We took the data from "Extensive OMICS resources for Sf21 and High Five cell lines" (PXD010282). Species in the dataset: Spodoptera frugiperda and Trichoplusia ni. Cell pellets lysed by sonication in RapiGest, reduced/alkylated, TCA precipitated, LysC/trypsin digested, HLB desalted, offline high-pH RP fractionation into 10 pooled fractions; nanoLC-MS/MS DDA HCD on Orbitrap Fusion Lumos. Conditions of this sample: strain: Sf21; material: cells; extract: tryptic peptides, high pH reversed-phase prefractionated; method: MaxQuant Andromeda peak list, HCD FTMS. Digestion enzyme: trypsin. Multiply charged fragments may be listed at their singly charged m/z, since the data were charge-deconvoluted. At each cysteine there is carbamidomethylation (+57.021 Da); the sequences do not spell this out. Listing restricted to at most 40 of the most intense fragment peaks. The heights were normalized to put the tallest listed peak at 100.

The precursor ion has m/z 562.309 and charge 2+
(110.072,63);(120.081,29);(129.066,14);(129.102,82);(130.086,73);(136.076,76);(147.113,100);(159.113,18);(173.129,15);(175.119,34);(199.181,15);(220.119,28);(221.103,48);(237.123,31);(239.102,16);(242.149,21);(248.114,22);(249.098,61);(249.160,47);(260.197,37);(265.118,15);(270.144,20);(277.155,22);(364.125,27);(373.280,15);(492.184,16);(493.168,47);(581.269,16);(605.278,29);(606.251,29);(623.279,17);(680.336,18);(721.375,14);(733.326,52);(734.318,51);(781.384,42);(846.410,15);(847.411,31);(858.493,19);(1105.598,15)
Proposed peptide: QHDEIQLLK
Estimated confidence: very strong
Modifications: none
Share of listed intensity explained: 52%
Bonds covered: 5 of 8
From protein: Protein phosphatase 1 regulatory subunit 21 (LOC118275637, A0A2H1WQV2)
Protein positions: 419-427
Species: Spodoptera frugiperda
Residues the ladder does not order: Q1-H2, D3-I5
Ions assigned: 110.07 Imm-H, 129.10 y1-H2O, 130.09 y1-NH3, 147.11 y1, 242.15 int IQ, 248.11 b2-H2O, 249.10 b2-NH3, 260.20 y2, 364.13 b3-NH3, 373.28 y3, 492.18 b4-H2O, 493.17 b4-NH3, 606.25 b5-NH3, 623.28 b5, 733.33 b6-H2O, 846.41 b7-H2O, 858.49 y7